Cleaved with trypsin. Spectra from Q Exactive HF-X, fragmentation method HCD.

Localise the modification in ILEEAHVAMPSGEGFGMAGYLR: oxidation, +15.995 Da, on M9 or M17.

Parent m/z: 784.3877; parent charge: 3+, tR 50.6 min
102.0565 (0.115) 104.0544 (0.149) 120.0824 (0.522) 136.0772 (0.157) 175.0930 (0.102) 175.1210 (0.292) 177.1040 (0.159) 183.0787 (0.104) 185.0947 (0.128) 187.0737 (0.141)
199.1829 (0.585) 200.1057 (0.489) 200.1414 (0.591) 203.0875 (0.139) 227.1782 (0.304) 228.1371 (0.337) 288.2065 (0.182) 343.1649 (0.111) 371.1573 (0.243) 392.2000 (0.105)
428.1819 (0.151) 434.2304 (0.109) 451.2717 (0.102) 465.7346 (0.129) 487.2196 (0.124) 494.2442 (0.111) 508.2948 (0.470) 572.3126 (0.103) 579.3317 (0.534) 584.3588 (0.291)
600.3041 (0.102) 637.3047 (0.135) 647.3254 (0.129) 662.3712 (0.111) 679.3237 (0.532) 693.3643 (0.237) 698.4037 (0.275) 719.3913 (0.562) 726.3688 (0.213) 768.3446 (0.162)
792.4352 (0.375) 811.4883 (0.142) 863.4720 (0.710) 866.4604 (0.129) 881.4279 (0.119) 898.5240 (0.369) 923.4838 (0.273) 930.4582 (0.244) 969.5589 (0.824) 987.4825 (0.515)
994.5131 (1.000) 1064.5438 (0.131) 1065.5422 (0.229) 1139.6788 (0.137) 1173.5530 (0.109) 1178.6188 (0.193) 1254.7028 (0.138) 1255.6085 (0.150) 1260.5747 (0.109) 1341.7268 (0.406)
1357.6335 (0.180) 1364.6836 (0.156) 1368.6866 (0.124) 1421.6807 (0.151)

Putting the modification on M17 matches y13^2+ at 679.3237, y9 at 987.4825 and b9 at 994.5131; putting it on M9 does not. M17 is the modified position, so the peptide reads ILEEAHVAMPSGEGFGM(+15.99)AGYLR.

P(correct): 0.99
Peak identities:
- 102.0565: imm. E
- 104.0544: imm. M
- 120.0824: imm. F
- 136.0772: imm. Y
- 175.0930: internal AM-28
- 175.1210: y1
- 185.0947: internal PS
- 187.0737: internal GE
- 199.1829: a2
- 203.0875: internal AM
- 227.1782: b2
- 288.2065: y2
- 371.1573: internal PSGE
- 392.2000: y7^2+
- 428.1819: internal PSGEG
- 451.2717: y3
- 465.7346: y8^2+
- 494.2442: y9^2+
- 508.2948: y4
- 579.3317: y5
- 647.3254: y13-64^2+
- 662.3712: y6-64
- 679.3237: y13^2+
- 693.3643: b6
- 719.3913: y7-64
- 726.3688: y6
- 792.4352: b7
- 863.4720: b8
- 866.4604: y8-64
- 923.4838: y9-64
- 930.4582: y8
- 987.4825: y9
- 994.5131: b9
- 1173.5530: y11
- 1260.5747: y12
- 1357.6335: y13
- 1421.6807: b14